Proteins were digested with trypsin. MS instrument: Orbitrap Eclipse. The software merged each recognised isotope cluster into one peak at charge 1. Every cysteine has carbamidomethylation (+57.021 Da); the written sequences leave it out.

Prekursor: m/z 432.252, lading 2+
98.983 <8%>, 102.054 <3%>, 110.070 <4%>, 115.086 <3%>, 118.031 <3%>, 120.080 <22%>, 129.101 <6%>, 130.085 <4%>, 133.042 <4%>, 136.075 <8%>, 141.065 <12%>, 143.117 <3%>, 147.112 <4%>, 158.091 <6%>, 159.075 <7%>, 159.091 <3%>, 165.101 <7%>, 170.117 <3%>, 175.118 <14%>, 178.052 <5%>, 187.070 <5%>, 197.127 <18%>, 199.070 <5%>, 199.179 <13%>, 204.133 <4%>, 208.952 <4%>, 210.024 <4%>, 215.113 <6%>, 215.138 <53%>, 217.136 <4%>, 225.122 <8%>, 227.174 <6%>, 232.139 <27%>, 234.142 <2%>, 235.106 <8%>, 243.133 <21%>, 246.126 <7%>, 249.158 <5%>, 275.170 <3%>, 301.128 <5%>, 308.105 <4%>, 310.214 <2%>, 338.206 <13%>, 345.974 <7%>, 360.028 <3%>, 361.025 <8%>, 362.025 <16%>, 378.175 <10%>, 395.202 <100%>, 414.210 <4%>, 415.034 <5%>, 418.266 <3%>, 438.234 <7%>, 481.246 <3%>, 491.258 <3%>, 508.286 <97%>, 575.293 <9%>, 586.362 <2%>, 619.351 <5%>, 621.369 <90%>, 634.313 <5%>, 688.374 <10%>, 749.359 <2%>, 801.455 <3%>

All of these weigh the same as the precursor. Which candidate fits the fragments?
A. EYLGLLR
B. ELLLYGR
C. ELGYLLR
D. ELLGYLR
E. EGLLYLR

B, i.e. ELLLYGR. Ion matches (b and y): 1 for A, 6 for B, 3 for C, 4 for D and 2 for E.

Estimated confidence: confident, 99%
Peak labels: 395.202 y3, 508.286 y4, 621.369 y5, 215.138 a2, 232.139 y2, 243.133 b2, 175.118 y1, 199.179 internal LL-28, 338.206 b3-18, 378.175 y3-17, 136.075 imm Y, 225.122 b2-18, 227.174 internal LL, 158.091 y1-17, 215.113 y2-17, 491.258 y4-17, 102.054 a1